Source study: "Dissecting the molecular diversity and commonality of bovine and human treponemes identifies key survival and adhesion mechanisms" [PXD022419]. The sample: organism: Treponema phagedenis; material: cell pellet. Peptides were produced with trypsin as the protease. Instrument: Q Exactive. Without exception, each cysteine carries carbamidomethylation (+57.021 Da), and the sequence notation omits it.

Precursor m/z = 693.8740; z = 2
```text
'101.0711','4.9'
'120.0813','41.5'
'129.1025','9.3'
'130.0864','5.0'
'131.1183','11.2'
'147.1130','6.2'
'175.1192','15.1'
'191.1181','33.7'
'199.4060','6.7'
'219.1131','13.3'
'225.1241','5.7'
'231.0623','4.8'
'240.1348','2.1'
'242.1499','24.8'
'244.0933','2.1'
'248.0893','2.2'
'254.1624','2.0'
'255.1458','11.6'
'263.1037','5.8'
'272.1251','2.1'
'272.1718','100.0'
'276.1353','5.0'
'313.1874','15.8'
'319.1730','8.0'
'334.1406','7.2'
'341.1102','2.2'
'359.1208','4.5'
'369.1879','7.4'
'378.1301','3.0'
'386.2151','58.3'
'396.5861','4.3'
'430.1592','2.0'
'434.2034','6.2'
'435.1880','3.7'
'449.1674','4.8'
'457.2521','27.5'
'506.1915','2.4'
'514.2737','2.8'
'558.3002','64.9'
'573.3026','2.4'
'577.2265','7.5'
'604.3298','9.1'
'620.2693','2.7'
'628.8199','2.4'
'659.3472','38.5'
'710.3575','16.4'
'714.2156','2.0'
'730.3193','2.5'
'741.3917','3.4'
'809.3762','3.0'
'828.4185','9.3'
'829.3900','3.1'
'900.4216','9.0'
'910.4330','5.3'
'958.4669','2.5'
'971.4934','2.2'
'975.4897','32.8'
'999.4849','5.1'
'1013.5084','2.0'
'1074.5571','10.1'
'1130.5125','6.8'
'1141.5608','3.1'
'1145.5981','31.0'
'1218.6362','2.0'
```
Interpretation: LQAVFSHTEQVK, 99%
Monoisotopic mass: 1385.7303 Da
Matched intensity: 29%
Bond coverage: 9 of 11
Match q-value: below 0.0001
Annotated peaks:
```text
'101.0711','4.9' = immonium Q
'120.0813','41.5' = immonium F
'129.1025','9.3' = y1-H2O
'130.0864','5.0' = y1-NH3
'131.1183','11.2' = ?
'147.1130','6.2' = y1
'175.1192','15.1' = ?
'191.1181','33.7' = ?
'199.4060','6.7' = ?
'219.1131','13.3' = ?
'225.1241','5.7' = b2-NH3
'231.0623','4.8' = ?
'240.1348','2.1' = ?
'242.1499','24.8' = b2
'244.0933','2.1' = ?
'248.0893','2.2' = ?
'254.1624','2.0' = ?
'255.1458','11.6' = ?
'263.1037','5.8' = ?
'272.1251','2.1' = ?
'272.1718','100.0' = ?
'276.1353','5.0' = ?
'313.1874','15.8' = b3
'319.1730','8.0' = ?
'334.1406','7.2' = ?
'341.1102','2.2' = ?
'359.1208','4.5' = ?
'369.1879','7.4' = ?
'378.1301','3.0' = ?
'386.2151','58.3' = ?
'396.5861','4.3' = ?
'430.1592','2.0' = ?
'434.2034','6.2' = ?
'435.1880','3.7' = ?
'449.1674','4.8' = ?
'457.2521','27.5' = ?
'506.1915','2.4' = ?
'514.2737','2.8' = ?
'558.3002','64.9' = ?
'573.3026','2.4' = y10++
'577.2265','7.5' = ?
'604.3298','9.1' = y5
'620.2693','2.7' = ?
'628.8199','2.4' = y11-NH3++
'659.3472','38.5' = ?
'710.3575','16.4' = ?
'714.2156','2.0' = ?
'730.3193','2.5' = ?
'741.3917','3.4' = y6
'809.3762','3.0' = ?
'828.4185','9.3' = y7
'829.3900','3.1' = ?
'900.4216','9.0' = ?
'910.4330','5.3' = ?
'958.4669','2.5' = y8-NH3
'971.4934','2.2' = ?
'975.4897','32.8' = y8
'999.4849','5.1' = ?
'1013.5084','2.0' = b9
'1074.5571','10.1' = y9
'1130.5125','6.8' = ?
'1141.5608','3.1' = b10
'1145.5981','31.0' = y10
'1218.6362','2.0' = ?
```
Another precursor seems to contribute: EKGYTFVEDSGR [z=2] - y1 175.12, y3 319.17, y7 809.38, y8 910.43, y10 1130.51